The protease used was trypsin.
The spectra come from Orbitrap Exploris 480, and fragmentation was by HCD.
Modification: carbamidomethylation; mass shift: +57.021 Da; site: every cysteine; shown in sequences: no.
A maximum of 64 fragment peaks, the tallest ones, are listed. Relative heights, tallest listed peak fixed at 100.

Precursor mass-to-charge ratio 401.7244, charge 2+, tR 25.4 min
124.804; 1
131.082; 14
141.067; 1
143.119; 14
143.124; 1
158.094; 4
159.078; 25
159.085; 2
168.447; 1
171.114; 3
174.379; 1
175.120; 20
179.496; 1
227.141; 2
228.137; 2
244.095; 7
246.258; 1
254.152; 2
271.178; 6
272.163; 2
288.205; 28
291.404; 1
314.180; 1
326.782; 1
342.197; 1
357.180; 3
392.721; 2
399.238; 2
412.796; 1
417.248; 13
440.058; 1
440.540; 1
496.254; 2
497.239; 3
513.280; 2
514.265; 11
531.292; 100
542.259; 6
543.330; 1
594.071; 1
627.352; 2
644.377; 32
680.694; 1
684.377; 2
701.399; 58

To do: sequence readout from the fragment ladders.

Taking the precursor at m/z 401.7244 with its charge of 2+, we get a neutral mass of 801.434 Da.

With water plus a proton (19.018) as the starting point, the y ladder from the C-terminus reads:
y1 175.120: +156.102 = R
y2 288.205: +113.085 = L/I
y3 417.248: +129.043 = E
y4 531.292: +114.044 = N
y5 644.377: +113.085 = L/I
y6 701.399: +57.022 = G
Step from the last y ion to MH+: 101.04 = T

Starting from a proton (1.007), the b series reads from the N-terminus:
b2 159.078: +158.071 = possibly A + S, or G + T
b3 272.163: +113.085 = L/I

The peptide that matches is TGINELR, with a calculated mass of 801.434 Da. The mass differences alone cannot distinguish L from I.

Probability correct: 99%
Peaks accounted for:
a2 131.082
b2-H2O 141.067
GI-CO internal 143.119
y1-NH3 158.094
b2 159.078
GI internal 171.114
y1 175.120
IN internal 228.137
NE internal 244.095
b3-H2O 254.152
y2-NH3 271.178
b3 272.163
y2 288.205
y5-NH3(2+) 314.180
y6-H2O(2+) 342.197
INE internal 357.180
prec-H2O(2+) 392.721
y3-H2O 399.238
y3 417.248
b5-H2O 497.239
y4-H2O 513.280
y4-NH3 514.265
y4 531.292
y5-NH3 627.352
y5 644.377
y6-NH3 684.377
y6 701.399